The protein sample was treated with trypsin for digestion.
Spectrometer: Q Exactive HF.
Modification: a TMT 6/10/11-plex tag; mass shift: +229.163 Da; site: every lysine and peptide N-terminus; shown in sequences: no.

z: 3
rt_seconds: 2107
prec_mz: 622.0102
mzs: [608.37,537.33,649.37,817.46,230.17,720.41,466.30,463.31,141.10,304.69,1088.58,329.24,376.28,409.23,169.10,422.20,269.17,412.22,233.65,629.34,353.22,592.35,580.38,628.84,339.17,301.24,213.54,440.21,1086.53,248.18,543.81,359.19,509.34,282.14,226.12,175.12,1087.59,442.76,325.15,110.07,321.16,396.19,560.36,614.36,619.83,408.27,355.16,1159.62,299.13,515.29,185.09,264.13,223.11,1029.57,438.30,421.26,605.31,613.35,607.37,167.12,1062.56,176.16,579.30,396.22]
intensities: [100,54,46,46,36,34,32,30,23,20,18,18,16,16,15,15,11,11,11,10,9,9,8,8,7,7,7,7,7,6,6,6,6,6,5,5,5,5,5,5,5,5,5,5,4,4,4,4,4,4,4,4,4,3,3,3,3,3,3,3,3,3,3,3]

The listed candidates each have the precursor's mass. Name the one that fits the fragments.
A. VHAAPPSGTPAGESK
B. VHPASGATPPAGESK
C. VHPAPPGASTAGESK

VHAAPPSGTPAGESK, candidate A. Matched b and y ions stand at 18 for A, 11 for B and 8 for C.

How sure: 99%
Fragment annotation: {"imm(H)": 110.07, "internal AP-CO": 141.10, "internal AP": 169.10, "internal PS": 185.09, "internal PAG": 226.12, "cleaved tag": 230.17, "b2²⁺": 233.65, "internal PPS-H2O": 264.13, "b3²⁺": 269.17, "internal PPS": 282.14, "a1": 301.24, "b4²⁺": 304.69, "b1": 329.24, "internal PPSG": 339.17, "b5²⁺": 353.22, "internal PAGE": 355.16, "y1": 376.28, "y6²⁺": 409.23, "a2": 438.30, "internal PPSGT": 440.21, "y2": 463.31, "b2": 466.30, "a3": 509.34, "b9-H2O²⁺": 515.29, "b3": 537.33, "a4": 580.38, "y3": 592.35, "b4": 608.37, "y11-H2O²⁺": 619.83, "y11²⁺": 628.84, "y11²⁺+i": 629.34, "y4": 649.37, "y5": 720.41, "y6": 817.46, "b9-H2O": 1029.57, "y9": 1062.56, "y10": 1159.62}